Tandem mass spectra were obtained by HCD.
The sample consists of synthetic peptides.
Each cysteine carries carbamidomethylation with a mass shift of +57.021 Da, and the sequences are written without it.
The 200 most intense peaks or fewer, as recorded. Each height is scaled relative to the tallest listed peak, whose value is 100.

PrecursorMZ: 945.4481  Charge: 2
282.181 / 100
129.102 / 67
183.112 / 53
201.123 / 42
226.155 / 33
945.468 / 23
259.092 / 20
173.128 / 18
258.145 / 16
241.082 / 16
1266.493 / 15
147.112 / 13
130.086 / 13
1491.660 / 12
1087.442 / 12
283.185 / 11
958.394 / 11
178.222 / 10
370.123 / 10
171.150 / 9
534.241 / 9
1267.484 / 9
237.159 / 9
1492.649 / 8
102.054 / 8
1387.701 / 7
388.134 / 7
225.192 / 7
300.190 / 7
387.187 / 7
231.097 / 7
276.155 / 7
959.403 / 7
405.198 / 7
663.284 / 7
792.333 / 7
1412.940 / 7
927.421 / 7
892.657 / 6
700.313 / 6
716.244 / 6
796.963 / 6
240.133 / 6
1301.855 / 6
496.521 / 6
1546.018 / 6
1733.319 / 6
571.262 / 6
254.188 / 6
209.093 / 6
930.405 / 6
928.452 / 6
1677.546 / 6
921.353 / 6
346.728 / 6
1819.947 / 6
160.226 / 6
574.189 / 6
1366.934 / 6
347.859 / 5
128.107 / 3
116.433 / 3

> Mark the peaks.
y1+ +K = 147.112 | y2+ +E = 276.155 | y3+ +E = 405.198 | y4+ +E = 534.241 | y5+ +E = 663.284 | y6+ +E = 792.333 | y7+ +E = 921.353 | y10+ +SEE = 1266.493 | y12+ +PK = 1491.660 | b2+ +VT = 201.123 | b3+ +V = 300.190 | y1-H2O+ = 129.102 | y1-NH3+ = 130.086 | y2-H2O+ = 258.145 | y3-H2O+ = 387.187 | b2-H2O+ = 183.112 | b3-H2O+ = 282.181 | a2+ = 173.128 | int PK = 226.155 | int EE-CO = 231.097 | int EE-H2O = 241.082 | int EE = 259.092 | int EEE-H2O = 370.123 | int EEE = 388.134 | int PKSEEE = 700.313 | imm E = 102.054 | b3-H2O+ isotope = 283.185

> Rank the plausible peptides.
- VTVVPKSEEEEEEEEK (confidence 99%)

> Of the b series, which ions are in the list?
b2 and b3.

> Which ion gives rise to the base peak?
m/z 282.181 corresponds to b3-H2O+, i.e. the first 3 residues (VTV), charge 1+ after loss of water.

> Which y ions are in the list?
y1, y2, y3, y4, y5, y6, y7, y10 and y12.

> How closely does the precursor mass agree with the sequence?
A theoretical m/z of 945.4468 puts the error at +1.4 ppm.